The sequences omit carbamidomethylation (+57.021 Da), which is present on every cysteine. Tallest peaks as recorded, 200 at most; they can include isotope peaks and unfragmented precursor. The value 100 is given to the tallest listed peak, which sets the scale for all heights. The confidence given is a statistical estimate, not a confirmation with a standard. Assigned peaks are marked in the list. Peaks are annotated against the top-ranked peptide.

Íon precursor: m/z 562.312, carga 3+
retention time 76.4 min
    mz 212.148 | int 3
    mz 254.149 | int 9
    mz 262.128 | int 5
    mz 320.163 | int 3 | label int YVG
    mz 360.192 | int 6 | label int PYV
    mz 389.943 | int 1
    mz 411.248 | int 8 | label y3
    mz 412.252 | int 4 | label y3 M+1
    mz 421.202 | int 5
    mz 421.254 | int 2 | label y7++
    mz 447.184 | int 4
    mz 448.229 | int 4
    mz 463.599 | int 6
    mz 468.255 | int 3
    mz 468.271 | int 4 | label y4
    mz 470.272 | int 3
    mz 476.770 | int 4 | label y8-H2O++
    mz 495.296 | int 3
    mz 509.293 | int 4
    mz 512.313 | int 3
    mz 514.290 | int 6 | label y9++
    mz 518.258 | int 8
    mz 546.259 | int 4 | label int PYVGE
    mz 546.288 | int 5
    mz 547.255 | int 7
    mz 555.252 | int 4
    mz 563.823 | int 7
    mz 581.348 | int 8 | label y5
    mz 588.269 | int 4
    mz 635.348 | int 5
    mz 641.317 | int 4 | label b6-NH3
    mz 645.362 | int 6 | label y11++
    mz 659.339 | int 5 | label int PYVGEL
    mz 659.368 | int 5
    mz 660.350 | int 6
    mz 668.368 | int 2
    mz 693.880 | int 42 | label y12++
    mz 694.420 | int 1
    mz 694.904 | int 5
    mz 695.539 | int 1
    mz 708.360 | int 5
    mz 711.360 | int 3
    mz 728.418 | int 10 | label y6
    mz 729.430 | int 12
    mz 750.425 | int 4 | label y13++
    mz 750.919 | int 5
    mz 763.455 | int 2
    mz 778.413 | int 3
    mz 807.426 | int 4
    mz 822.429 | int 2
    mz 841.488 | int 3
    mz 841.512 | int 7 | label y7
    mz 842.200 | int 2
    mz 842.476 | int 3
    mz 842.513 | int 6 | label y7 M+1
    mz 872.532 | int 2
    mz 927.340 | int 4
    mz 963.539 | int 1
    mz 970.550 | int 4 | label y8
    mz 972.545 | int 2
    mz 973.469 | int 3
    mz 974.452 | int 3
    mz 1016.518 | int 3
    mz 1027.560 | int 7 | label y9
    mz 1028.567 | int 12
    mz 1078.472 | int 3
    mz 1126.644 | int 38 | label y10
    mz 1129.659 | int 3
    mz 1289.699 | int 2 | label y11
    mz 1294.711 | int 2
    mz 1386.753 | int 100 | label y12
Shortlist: {"ANIPYVGELFLGHVR": "99%"}
Backbone bonds with an ion: 11 of 14
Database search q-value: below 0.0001
Species: Flavobacterium johnsoniae

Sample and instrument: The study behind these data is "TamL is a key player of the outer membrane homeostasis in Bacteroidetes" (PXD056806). Origin (species): Flavobacterium johnsoniae. The proteins underwent trypsin digestion. Mass spectrometer: timsTOF Pro.